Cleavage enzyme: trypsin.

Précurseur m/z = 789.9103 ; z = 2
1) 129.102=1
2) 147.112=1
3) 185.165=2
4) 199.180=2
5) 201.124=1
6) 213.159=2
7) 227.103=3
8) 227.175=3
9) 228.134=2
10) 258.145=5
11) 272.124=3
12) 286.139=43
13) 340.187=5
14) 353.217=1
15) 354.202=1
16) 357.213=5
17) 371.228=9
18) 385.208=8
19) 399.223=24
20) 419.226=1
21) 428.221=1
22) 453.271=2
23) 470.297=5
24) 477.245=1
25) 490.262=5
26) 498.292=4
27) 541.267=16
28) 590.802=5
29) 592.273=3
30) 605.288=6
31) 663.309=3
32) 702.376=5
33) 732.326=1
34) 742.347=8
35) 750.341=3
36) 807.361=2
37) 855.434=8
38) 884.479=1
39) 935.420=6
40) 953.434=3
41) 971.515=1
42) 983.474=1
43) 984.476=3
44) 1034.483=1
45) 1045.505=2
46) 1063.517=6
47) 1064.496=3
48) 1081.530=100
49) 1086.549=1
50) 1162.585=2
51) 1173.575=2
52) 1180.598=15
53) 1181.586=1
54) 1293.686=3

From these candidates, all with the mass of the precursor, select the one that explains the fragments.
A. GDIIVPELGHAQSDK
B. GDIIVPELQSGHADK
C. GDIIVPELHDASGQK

Which one? C, GDIIVPELHDASGQK. Looking at matched b and y ions, we get 13 for A, 13 for B and 16 for C.

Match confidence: 0.99
Peak assignments:
y1: 147.11
y4: 419.23
y5: 490.26
y6: 605.29
y7: 742.35
y8: 855.43
y8²⁺: 428.22
y9: 984.48
y10: 1081.53
y10²⁺: 541.27
y11: 1180.60
y11²⁺: 590.80
y12: 1293.69
b3: 286.14
b4: 399.22
b5: 498.29
y1-H2O: 129.10
y10-H2O: 1063.52
y10-NH3: 1064.50
y11-H2O: 1162.59
a3: 258.15
a4: 371.23
a5: 470.30
internal IV-CO: 185.17
internal II-CO: 199.18
internal IV: 213.16
internal PE: 227.10
internal II: 227.18
internal PEL: 340.19
internal PELH: 477.25
internal PELHD: 592.27
internal PELHDA: 663.31